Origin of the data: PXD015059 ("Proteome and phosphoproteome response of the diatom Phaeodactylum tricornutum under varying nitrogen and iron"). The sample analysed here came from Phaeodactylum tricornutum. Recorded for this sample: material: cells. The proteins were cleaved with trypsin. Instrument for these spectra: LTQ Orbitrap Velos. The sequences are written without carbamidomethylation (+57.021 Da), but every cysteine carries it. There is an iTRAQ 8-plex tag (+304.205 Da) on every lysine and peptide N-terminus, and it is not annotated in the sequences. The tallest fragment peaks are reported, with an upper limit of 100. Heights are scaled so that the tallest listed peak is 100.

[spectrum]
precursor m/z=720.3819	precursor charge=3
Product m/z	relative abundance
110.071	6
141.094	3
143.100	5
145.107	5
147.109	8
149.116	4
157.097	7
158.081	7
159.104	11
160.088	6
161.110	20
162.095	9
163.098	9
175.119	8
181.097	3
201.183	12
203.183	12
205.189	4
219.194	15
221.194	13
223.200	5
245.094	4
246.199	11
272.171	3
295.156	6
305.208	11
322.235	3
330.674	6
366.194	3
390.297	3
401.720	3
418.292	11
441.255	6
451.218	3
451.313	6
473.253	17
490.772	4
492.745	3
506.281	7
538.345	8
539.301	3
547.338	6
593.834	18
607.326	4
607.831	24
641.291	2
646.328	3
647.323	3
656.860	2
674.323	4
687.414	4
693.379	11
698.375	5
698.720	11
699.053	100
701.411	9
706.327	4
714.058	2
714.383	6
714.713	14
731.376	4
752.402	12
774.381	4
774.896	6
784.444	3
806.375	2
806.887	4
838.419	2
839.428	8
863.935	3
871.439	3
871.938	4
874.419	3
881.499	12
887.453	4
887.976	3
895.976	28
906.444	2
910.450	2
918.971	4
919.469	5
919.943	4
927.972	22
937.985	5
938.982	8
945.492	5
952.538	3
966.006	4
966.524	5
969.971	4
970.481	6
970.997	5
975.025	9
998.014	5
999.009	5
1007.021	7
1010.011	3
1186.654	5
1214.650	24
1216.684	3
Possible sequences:
1. IENRYPHPM[Oxidation]YSK - high, 90%
Backbone bonds with an ion: 8 of 11 | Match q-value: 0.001 | Source protein: Small ribosomal subunit protein uS17c (rps17, A0T0I8) | Measured neutral mass: 2158.124 Da
Annotation:
- precursor-64^3, 699.05
- b(7), 1214.65
- b(7)^2, 607.83
- y(5)^2, 473.25
- precursor-17^3, 714.71
- y(5)-64, 881.50
- b(1), 418.29
- y(3), 701.41
- y(2), 538.35
- y(11)-64^2, 839.43
- y(1), 451.31
- b(2), 547.34
- precursor-18^3, 714.38
- y(5)-64^2, 441.26
- Imm-H, 110.07
- a(7), 1186.65
- y(5), 945.49
- y(11)^2 iso1, 871.94
- b(5)^2, 490.77
- y(11)^2, 871.44
- y(4)-64, 784.44
- a(1), 390.30
- b(6)^2, 539.30